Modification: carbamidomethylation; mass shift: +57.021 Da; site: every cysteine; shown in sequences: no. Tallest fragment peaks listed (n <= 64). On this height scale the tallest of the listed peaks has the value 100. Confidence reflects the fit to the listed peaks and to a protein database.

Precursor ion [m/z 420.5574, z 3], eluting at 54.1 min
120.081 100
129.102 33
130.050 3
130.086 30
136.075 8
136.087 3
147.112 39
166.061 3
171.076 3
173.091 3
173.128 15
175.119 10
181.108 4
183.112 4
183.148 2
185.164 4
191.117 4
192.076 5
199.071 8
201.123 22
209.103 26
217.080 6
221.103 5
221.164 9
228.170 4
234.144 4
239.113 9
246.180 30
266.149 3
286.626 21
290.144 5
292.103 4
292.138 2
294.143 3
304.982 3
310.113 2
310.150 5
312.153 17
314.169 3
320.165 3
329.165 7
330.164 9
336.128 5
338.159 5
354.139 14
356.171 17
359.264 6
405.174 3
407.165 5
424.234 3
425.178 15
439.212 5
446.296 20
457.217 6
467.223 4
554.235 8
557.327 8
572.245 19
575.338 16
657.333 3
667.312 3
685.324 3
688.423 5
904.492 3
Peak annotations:
120.081  imm. F
129.102  y1-H2O
130.086  y1-NH3
147.112  y1
173.128  int. SL-CO
181.108  int. AH-CO
183.112  int. SL-H2O
191.117  a2
199.071  int. TN[Deamidated]-H2O
201.123  int. SL
209.103  int. AH
217.080  int. TN[Deamidated]
221.103  int. HT-H2O
228.170  y2-H2O
239.113  int. HT
246.180  y2
286.626  b5++
292.138  int. AHT-H2O
310.150  int. AHT
312.153  int. TN[Deamidated]I-H2O
330.164  int. TN[Deamidated]I
336.128  int. HTN[Deamidated]-H2O
338.159  b3-H2O
354.139  int. HTN[Deamidated]
356.171  b3
359.264  y3
425.178  int. AHTN[Deamidated]
446.296  y4
457.217  b4
467.223  int. HTN[Deamidated]I
554.235  b5-H2O
557.327  y5-H2O
572.245  b5
575.338  y5
657.333  a6
667.312  b6-H2O
685.324  b6
688.423  y6
904.492  y8
Match: FAHTN[Deamidated]IESLVK
Estimated probability: 99%
Competing matches: -
Modified residues: deamidation on N5; Chemical formula: C57H90N14O18; Theoretical neutral mass: 1258.6558 Da; Mass error: -4.3 ppm; Matched intensity: 84%; Bonds covered: 8 of 10; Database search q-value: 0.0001; Source protein: Protein disulfide-isomerase A3 (Pdia3, P27773); Species: Mus musculus; Observed mass: 1258.650 Da

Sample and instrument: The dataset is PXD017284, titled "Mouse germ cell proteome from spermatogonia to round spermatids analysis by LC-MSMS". Sample species: Mus musculus. Experimental condition: material: male germ cells; fraction: fraction 2. Proteolytic enzyme: trypsin. Measured on Q Exactive HF (HCD).